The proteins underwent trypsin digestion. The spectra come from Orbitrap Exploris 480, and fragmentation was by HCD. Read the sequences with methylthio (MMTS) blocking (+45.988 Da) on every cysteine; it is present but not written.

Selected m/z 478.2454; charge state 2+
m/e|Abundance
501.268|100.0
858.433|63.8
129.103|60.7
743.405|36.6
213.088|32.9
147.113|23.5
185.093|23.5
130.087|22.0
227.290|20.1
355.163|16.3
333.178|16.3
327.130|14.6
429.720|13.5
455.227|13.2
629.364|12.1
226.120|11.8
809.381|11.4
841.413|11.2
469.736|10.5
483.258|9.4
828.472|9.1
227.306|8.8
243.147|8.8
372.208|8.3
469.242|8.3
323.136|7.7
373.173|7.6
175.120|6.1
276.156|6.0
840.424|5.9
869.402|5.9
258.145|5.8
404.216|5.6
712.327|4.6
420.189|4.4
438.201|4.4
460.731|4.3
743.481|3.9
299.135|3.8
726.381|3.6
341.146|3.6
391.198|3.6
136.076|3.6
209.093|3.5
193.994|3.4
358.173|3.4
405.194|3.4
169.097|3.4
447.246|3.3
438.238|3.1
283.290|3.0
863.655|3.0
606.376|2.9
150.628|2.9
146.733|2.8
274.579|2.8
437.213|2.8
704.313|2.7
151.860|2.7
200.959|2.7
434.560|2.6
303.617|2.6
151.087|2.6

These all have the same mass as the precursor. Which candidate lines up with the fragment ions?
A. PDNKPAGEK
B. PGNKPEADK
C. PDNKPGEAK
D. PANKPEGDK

A, PDNKPAGEK. b and y ions matched in the spectrum: 15 for A, 6 for B, 13 for C and 6 for D.

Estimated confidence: 99%
Fragment assignments:
147.113 → y1
276.156 → y2
333.178 → y3
404.216 → y4
501.268 → y5
629.364 → y6
743.405 → y7
372.208 → y7^2+
858.433 → y8
429.720 → y8^2+
213.088 → b2
327.130 → b3
455.227 → b4
809.381 → b8
405.194 → b8^2+
129.103 → y1-H2O
130.087 → y1-NH3
258.145 → y2-H2O
483.258 → y5-H2O
726.381 → y7-NH3
840.424 → y8-H2O
841.413 → y8-NH3
437.213 → b4-H2O
438.201 → b4-NH3
185.093 → a2
299.135 → a3
469.242 → p-H2O^2+
469.736 → p-NH3^2+
169.097 → internal PA
226.120 → internal PAG
243.147 → internal NK
355.163 → internal PAGE
358.173 → internal DNK